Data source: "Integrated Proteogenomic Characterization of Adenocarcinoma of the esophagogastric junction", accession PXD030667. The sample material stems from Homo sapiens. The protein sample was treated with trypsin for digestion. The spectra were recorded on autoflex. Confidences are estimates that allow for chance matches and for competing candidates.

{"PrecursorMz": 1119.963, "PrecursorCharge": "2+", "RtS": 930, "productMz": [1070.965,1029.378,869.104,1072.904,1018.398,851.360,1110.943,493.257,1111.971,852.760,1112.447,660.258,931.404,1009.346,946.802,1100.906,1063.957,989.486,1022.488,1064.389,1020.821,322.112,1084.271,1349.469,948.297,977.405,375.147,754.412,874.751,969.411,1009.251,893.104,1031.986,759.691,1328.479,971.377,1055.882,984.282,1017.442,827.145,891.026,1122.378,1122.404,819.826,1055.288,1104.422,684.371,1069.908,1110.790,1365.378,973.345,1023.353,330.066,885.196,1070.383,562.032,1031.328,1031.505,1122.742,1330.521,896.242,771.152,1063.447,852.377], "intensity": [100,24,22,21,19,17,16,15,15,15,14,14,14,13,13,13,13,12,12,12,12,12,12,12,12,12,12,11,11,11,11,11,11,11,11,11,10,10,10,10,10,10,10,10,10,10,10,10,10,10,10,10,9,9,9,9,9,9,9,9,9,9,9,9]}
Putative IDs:
1. HAQRS[Phospho]PEASQTDS[Phospho]PVESPR - 0.40
2. HAQRS[Phospho]PEASQTDSPVES[Phospho]PR - 0.05
3. HAQRSPEAS[Phospho]QTDS[Phospho]PVESPR - 0.05
Observed mass: 2237.911 Da
Assigned peaks under the best match: 1070.965 -> prec-H3PO4²⁺ | 851.360 -> y7 | 1110.943 -> prec-H2O²⁺ | 493.257 -> b4 | 660.258 -> b5 | 684.371 -> y6